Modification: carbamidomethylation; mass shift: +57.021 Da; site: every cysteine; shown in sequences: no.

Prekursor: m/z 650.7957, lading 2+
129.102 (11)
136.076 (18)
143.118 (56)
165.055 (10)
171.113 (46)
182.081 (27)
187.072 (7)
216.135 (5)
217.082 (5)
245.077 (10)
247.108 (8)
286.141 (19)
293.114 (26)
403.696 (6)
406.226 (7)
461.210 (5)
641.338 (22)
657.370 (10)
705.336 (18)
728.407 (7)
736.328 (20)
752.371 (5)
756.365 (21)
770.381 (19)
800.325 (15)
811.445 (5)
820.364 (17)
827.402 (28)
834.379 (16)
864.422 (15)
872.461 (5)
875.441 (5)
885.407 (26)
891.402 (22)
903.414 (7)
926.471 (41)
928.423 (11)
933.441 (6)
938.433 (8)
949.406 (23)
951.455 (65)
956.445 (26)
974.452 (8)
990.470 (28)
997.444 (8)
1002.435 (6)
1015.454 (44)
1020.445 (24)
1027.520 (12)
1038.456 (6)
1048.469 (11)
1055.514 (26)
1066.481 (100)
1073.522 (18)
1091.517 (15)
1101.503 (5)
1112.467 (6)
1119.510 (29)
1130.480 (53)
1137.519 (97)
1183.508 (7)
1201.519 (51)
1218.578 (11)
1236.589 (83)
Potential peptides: {"VADSKRAM[Oxidation]DEY": "99%"}
Modifications: oxidation on M8
Calculated mass: 1299.5765 Da
Precursor mass error: +0.3 ppm
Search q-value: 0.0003
Neutral mass: 1299.577 Da
Residues the ladder does not order: none
Marked peaks:
129.102 (11) = ?
136.076 (18) = immonium Y
143.118 (56) = a2
165.055 (10) = ?
171.113 (46) = b2
182.081 (27) = y1
187.072 (7) = ?
216.135 (5) = ?
217.082 (5) = ?
245.077 (10) = ?
247.108 (8) = ?
286.141 (19) = b3
293.114 (26) = y2-H2O
403.696 (6) = ?
406.226 (7) = ?
461.210 (5) = ?
641.338 (22) = ?
657.370 (10) = b6
705.336 (18) = ?
728.407 (7) = b7
736.328 (20) = y6-CH4SO
752.371 (5) = ?
756.365 (21) = ?
770.381 (19) = ?
800.325 (15) = y6
811.445 (5) = b8-CH4SO
820.364 (17) = ?
827.402 (28) = ?
834.379 (16) = ?
864.422 (15) = y7-CH4SO
872.461 (5) = ?
875.441 (5) = b8
885.407 (26) = ?
891.402 (22) = ?
903.414 (7) = ?
926.471 (41) = b9-CH4SO
928.423 (11) = y7
933.441 (6) = ?
938.433 (8) = ?
949.406 (23) = ?
951.455 (65) = y8-CH4SO
956.445 (26) = ?
974.452 (8) = ?
990.470 (28) = b9
997.444 (8) = y8-H2O
1002.435 (6) = ?
1015.454 (44) = y8
1020.445 (24) = ?
1027.520 (12) = ?
1038.456 (6) = ?
1048.469 (11) = ?
1055.514 (26) = b10-CH4SO
1066.481 (100) = y9-CH4SO
1073.522 (18) = ?
1091.517 (15) = a10
1101.503 (5) = b10-H2O
1112.467 (6) = y9-H2O
1119.510 (29) = b10
1130.480 (53) = y9
1137.519 (97) = y10-CH4SO
1183.508 (7) = y10-H2O
1201.519 (51) = y10
1218.578 (11) = ?
1236.589 (83) = ?

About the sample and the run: The sample is from Caenorhabditis elegans. Cleavage enzyme: chymotrypsin.